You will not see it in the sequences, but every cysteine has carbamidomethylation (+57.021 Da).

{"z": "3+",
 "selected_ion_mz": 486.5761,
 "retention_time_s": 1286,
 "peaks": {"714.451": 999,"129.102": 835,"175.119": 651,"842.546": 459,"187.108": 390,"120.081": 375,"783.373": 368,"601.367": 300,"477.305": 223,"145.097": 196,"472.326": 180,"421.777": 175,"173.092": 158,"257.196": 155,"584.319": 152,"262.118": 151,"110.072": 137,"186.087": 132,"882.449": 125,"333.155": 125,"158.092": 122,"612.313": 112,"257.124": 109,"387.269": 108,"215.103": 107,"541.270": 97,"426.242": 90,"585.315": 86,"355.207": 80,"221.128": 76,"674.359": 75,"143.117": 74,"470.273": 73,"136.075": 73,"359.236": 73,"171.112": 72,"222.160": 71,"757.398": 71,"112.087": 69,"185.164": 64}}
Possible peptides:
* ATFNAAVGNADAHAK | high
Mods: none
Formula: C62H96N20O21
Calculated mass: 1456.7059 Da
Precursor error: +0.4 ppm
Protein: HipA protein (FRAAL0260, Q0RU08)
Location: 298-312
Neutral mass: 1456.706 Da
Order not fixed by the main ion series: A1-T2, F3-A6, G8-N9, H13-K15
Ions assigned: 110.072 H immonium, 120.081 F immonium, 129.102 y(1)-H2O+, 145.097 a(2)+, 173.092 b(2)+, 257.124 internal-NAA, 333.155 internal-FNA, 355.207 y(3)+, 426.242 y(4)+, 541.270 y(5)+, 612.313 y(6)+, 783.373 y(8)+, 882.449 y(9)+

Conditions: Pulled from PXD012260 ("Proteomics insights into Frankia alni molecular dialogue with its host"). Taxonomy: Frankia alni ACN14a. The sample: strain: ACN14a. Protease used: trypsin. The mass spectrometer was Q Exactive.